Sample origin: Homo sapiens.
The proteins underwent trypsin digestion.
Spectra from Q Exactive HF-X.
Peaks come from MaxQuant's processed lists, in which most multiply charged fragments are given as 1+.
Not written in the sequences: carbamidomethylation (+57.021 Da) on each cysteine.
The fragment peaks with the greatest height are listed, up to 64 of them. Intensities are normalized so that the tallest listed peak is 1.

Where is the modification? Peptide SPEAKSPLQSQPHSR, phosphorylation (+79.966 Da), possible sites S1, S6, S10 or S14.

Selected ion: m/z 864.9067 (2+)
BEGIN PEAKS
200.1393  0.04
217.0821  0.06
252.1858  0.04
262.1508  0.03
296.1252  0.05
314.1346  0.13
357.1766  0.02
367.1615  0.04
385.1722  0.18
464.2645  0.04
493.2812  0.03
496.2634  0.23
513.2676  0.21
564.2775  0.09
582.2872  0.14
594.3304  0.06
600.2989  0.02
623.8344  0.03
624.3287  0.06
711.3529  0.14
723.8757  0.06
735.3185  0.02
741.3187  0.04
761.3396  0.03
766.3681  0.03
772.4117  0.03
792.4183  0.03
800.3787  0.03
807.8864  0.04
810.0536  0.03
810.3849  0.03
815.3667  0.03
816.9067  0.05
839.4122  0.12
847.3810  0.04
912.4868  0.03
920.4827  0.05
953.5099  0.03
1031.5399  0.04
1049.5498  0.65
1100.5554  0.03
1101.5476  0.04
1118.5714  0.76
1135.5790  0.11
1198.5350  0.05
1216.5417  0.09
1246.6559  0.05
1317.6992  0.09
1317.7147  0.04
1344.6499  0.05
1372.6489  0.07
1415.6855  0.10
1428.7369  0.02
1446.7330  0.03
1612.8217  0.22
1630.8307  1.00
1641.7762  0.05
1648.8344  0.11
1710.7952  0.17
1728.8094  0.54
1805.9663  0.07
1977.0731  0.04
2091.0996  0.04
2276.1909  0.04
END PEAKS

A fit to y6+ at 711.3529, y7+ at 839.4122 and y9+ at 1049.5498 is obtained with S6 and not with S10. A fit to b3+ at 314.1346, b4+ at 385.1722 and b5+ at 513.2676 is obtained with S6 and not with S1. y4+ at 496.2634, y6+ at 711.3529 and y9+ at 1049.5498 can be explained by S6 but not by S14. site: S6 | peptide: SPEAKS(+79.97)PLQSQPHSR.

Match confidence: confident, 99%
What each peak is: 262.1508 is y2+, 496.2634 is y4+, 711.3529 is y6+, 839.4122 is y7+, 1049.5498 is y9+, 1216.5417 is y10+, 1344.6499 is y11+, 1415.6855 is y12+, 1641.7762 is y14+, 314.1346 is b3+, 385.1722 is b4+, 513.2676 is b5+, 1031.5399 is y9-H2O+, 1118.5714 is y10-H3PO4+, 1198.5350 is y10-H2O+, 1246.6559 is y11-H3PO4+, 623.8344 is y11-H3PO4++, 1317.6992 is y12-H3PO4+, 723.8757 is y13-H3PO4++, 296.1252 is b3-H2O+, 367.1615 is b4-H2O+, 582.2872 is b6-H3PO4+, 792.4183 is b8-H3PO4+, 920.4827 is b9-H3PO4+, 1135.5790 is b11-H3PO4+, 357.1766 is a4+, 1728.8094 is parent+, 200.1393 is internal-AK